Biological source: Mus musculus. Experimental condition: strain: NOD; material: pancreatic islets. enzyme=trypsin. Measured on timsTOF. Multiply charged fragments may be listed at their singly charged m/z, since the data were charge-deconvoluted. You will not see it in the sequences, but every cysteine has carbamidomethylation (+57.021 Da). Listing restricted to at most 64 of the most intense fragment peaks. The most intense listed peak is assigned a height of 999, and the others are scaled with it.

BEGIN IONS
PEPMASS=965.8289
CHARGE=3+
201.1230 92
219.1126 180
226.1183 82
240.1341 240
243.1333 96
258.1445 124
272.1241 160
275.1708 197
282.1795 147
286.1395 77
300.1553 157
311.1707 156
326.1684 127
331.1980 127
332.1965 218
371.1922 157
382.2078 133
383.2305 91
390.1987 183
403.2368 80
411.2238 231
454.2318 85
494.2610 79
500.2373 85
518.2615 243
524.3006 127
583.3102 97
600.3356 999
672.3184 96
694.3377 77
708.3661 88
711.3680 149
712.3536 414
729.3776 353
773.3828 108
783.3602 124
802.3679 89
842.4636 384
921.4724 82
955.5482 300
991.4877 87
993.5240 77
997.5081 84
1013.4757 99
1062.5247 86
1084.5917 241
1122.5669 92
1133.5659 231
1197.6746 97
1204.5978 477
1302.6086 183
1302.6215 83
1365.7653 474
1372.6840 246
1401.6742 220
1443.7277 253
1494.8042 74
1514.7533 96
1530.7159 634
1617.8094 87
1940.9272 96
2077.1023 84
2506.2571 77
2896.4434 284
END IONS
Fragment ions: 275.1708 is y2, 390.1987 is y3, 600.3356 is y5, 729.3776 is y6, 842.4636 is y7, 955.5482 is y8, 1084.5917 is y9, 1197.6746 is y10, 1365.7653 is y12, 1494.8042 is y13, 2077.1023 is y18, 1302.6086 is b12, 1401.6742 is b13, 1530.7159 is b14, 1940.9272 is b18, 2506.2571 is b23, 258.1445 is y2-NH3, 583.3102 is y5-NH3, 711.3680 is y6-H2O, 712.3536 is y6-NH3, 272.1241 is b3-H2O, 371.1922 is b4-H2O, 500.2373 is b5-H2O, 672.3184 is b7-H2O, 201.1230 is int TV, 243.1333 is int LE, 282.1795 is int PAL, 326.1684 is int VEP, 411.2238 is int EPAL, 454.2318 is int PIDQ
Match: STTVETAEPEKEVEPALELLEPIDQK
Estimated confidence: 0.90
Mods: none; Monoisotopic mass: 2894.4648 Da; Matched intensity: 58%; Backbone bonds with an ion: 12 of 25; Protein match: Rab GDP dissociation inhibitor alpha (Gdi1, P50396); Peptide ends: one end was not made by the enzyme; Order taken from the database: S1-E8, P9-E12, P15-A16, P22-I23, Q25-K26